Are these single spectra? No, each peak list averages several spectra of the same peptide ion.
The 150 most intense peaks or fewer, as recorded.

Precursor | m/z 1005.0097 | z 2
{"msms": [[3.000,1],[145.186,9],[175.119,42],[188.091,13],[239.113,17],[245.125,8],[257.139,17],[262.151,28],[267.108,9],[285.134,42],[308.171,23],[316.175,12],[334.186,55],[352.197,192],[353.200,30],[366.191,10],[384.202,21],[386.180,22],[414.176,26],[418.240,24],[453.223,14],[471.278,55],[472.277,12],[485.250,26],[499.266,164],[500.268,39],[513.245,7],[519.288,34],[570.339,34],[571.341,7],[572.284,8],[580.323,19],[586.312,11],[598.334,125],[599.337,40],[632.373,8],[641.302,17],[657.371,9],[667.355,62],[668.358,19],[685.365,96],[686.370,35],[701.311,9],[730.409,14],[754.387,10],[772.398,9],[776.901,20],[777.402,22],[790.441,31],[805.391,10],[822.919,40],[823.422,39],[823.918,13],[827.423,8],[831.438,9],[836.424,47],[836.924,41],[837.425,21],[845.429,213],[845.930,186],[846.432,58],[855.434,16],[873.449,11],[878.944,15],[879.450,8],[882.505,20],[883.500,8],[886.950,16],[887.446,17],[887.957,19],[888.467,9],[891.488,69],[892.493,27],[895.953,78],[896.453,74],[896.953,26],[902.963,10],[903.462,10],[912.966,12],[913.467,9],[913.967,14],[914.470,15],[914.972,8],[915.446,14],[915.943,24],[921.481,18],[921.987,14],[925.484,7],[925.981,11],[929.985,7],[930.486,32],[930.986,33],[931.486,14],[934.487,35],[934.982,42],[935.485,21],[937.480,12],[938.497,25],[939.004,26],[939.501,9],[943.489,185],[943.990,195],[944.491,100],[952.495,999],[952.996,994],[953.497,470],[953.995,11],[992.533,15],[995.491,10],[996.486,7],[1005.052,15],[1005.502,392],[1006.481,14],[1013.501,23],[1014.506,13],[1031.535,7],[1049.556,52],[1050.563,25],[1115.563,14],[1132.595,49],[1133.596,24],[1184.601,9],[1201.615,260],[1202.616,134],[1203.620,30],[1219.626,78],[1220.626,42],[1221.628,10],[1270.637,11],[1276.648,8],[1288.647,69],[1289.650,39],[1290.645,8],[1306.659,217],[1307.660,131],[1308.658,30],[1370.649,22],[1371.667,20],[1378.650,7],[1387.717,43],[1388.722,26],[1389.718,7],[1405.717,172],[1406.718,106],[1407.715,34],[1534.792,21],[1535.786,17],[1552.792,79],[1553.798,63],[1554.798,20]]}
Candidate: ITHFVSSMGT[Carbamidomethyl]TGTITGVSR (99%)
Modifications: carbamidomethylation on T10 | Explained intensity: 17% | Bond coverage: 13 of 18 | Species: Escherichia coli | Order not fixed by the main ion series: I1-H3, M8-G9, G12-T13, G16-V17
Annotated peaks:
ion	m/z
y1 +R	175.119
y2 +S	262.151
y4 +GV	418.240
y5 +T	519.288
y6 +I	632.373
y8 +GT	790.441
y9 +T	891.488
y10 +T[Carbamidomethyl]	1049.556
b3 +ITH	352.197
b4 +F	499.266
b5 +V	598.334
b6 +S	685.365
b7 +S	772.398
y2-NH3	245.125
b3-H2O	334.186
b5-H2O	580.323
b6-H2O	667.355
b7-H2O	754.387
a4	471.278
a5	570.339
a6	657.371
internal-HFV	384.202
internal-THF	386.180
internal-THFV	485.250
b3 isotope	353.200
a4 isotope	472.277
b4 isotope	500.268
a5 isotope	571.341
b5 isotope	599.337
b6-H2O isotope	668.358
b6 isotope	686.370
y9 isotope	892.493
y10 isotope	1050.563

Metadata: Sample from Escherichia coli. Fragment ions were generated by HCD.